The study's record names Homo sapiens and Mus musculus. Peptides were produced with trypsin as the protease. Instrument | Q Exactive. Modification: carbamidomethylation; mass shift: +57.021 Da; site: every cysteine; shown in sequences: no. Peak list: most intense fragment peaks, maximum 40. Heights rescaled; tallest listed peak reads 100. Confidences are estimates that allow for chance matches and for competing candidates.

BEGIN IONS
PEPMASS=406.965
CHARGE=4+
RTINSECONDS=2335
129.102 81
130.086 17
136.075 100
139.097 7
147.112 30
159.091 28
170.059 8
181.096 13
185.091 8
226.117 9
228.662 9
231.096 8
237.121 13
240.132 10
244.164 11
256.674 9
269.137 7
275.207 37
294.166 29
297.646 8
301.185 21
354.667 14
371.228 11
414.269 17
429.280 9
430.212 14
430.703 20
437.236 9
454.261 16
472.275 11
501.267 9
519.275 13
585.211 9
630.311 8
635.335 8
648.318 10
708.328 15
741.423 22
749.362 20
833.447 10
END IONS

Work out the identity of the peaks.
129.102 (y1-H2O); 130.086 (y1-NH3); 136.075 (imm. Y); 147.112 (y1); 231.096 (int(TE)); 275.207 (y2); 371.228 (b3); 430.212 (y7-H2O++); 430.703 (y7-NH3++); 472.275 (int(KELT)); 501.267 (y4-H2O); 519.275 (y4); 630.311 (y5-H2O); 648.318 (y5); 749.362 (y6)

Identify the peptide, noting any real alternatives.
  IKELTYQTEEDKK (prob. 98%)

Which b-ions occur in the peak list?
b3.

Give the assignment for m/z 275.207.
The annotation at m/z 275.207 is y2, which stands for the last 2 residues (KK), charge 1+.